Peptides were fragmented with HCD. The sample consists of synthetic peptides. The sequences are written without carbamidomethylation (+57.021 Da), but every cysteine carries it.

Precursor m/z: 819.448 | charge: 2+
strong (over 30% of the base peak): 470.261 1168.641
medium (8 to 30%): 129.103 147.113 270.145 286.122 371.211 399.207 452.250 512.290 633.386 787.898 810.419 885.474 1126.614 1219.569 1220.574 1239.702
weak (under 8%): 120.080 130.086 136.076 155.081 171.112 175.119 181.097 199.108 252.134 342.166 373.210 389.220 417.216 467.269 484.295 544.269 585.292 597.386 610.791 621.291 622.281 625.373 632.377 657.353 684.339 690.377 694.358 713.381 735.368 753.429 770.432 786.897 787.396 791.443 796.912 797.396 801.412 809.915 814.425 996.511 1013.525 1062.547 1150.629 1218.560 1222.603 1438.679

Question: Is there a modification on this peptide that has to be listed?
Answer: No modifications to list.

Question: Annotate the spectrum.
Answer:
mz,ion
147.113,y1
373.210,y3
470.261,y4
585.292,y5
713.381,y6
814.425,y7
885.474,y8
1013.525,y9
1126.614,y10
1239.702,y11
155.081,b2
286.122,b3
399.207,b4
512.290,b5
625.373,b6
753.429,b7
1168.641,b11
129.103,y1-H2O
130.086,y1-NH3
452.250,y4-H2O
797.396,y7-NH3
996.511,y9-NH3
1150.629,b11-H2O
371.211,a4
484.295,a5

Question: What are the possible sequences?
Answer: GPMILLQATKDPPEK
Probability correct: 99%

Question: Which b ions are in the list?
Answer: b2, b3, b4, b5, b6, b7 and b11.

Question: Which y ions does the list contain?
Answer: y1, y3, y4, y5, y6, y7, y8, y9, y10 and y11.